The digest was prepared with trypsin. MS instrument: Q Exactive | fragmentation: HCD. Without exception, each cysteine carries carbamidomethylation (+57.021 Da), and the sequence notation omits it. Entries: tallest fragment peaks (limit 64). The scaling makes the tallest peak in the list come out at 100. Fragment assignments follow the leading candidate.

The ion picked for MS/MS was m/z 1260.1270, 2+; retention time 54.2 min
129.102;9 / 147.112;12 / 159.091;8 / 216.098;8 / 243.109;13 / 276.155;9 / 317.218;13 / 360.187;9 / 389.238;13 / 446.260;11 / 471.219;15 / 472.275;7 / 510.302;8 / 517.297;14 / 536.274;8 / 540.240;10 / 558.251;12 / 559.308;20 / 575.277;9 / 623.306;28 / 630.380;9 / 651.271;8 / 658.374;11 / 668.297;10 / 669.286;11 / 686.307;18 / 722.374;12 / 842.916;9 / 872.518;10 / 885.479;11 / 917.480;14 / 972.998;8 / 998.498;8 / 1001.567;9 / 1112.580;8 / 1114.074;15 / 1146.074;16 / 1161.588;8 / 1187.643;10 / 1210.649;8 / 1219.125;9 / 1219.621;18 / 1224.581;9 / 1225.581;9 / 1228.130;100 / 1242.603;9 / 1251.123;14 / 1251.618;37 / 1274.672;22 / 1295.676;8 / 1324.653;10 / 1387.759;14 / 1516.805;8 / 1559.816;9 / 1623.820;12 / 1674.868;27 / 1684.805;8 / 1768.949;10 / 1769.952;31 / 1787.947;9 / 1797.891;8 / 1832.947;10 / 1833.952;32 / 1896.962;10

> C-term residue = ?
K, that is, lysine.

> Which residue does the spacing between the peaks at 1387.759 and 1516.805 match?
The peaks are 129.046 apart, matching glutamate (E) with residue mass 129.043.

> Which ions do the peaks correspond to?
147.112 y1 +K, 317.218 y3 +GL, 446.260 y4 +E, 517.297 y5 +A, 630.380 y6 +L, 872.518 y8 +NK, 1001.567 y9 +E, 1187.643 y10 +W, 1274.672 y11 +S, 1387.759 y12 +I, 1516.805 y13 +E, 1674.868 y15 +GT, 1787.947 y16 +L, 129.102 y1-18, 1769.952 y16-18, 885.479 y16-18^2, 1251.123 prec-18^2, 1251.618 prec-17^2, 159.091 immonium W

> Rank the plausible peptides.
WNTDNTLGTEISWENKLAEGLK
Probability: 0.99

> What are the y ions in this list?
y1, y3, y4, y5, y6, y8, y9, y10, y11, y12, y13, y15 and y16.

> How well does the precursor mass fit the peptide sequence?
The error is +2.2 ppm relative to the theoretical m/z of 1260.1243.